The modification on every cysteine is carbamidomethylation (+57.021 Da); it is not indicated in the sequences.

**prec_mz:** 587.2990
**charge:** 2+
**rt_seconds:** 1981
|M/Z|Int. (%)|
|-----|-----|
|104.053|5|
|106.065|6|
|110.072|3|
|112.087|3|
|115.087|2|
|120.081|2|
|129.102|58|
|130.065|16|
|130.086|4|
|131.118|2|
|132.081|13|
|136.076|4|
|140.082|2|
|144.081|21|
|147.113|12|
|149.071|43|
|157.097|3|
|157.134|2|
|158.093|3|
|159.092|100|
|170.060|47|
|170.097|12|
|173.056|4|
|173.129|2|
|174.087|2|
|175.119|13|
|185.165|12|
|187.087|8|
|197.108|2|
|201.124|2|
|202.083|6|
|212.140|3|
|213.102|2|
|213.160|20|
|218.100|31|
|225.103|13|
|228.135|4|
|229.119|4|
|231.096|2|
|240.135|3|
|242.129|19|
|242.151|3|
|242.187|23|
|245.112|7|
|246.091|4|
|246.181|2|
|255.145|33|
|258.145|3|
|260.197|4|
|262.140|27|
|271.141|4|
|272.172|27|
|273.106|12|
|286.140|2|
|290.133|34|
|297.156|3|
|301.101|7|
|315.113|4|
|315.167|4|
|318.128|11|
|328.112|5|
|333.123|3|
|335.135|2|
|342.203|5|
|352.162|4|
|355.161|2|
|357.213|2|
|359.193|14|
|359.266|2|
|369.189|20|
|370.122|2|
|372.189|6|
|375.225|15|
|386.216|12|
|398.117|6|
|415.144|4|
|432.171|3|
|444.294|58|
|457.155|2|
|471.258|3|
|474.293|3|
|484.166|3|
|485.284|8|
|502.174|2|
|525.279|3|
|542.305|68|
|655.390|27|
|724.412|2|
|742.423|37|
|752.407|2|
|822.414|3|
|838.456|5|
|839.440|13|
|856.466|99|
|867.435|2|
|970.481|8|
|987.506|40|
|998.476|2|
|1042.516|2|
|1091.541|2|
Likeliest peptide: WMNSLGVNPR, 0.99
Chemical formula: C51H80N16O14S
Error: +6.3 ppm
Bonds covered: 9 of 9
Source protein: Plastin-2 (LCP1, P13796)
Location: 403-412
Stretches of unproven order: none
Peak annotations:
175.119  y(1)
272.172  y(2)
386.216  y(3)
485.284  y(4)
542.305  y(5)
655.390  y(6)
742.423  y(7)
856.466  y(8)
987.506  y(9)
318.128  b(2)
432.171  b(3)
158.093  y(1)-NH3
255.145  y(2)-NH3
369.189  y(3)-NH3
525.279  y(5)-NH3
724.412  y(7)-H2O
838.456  y(8)-H2O
839.440  y(8)-NH3
970.481  y(9)-NH3
415.144  b(3)-NH3
502.174  b(4)-NH3
290.133  a(2)
129.102  GV-CO internal
157.097  GV internal
173.129  SL-CO internal
174.087  NS-CO internal
201.124  SL internal
202.083  NS internal
240.135  SLG-H2O internal
246.091  MN internal
258.145  SLG internal
271.141  GVN internal
297.156  NSL-H2O internal
315.113  MNS-H2O internal
315.167  NSL internal
333.123  MNS internal
357.213  SLGV internal
372.189  NSLG internal
104.053  imm. M
112.087  imm. R-NH3
159.092  imm. W

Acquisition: Species of origin: Homo sapiens. For these spectra the fragmentation method was HCD.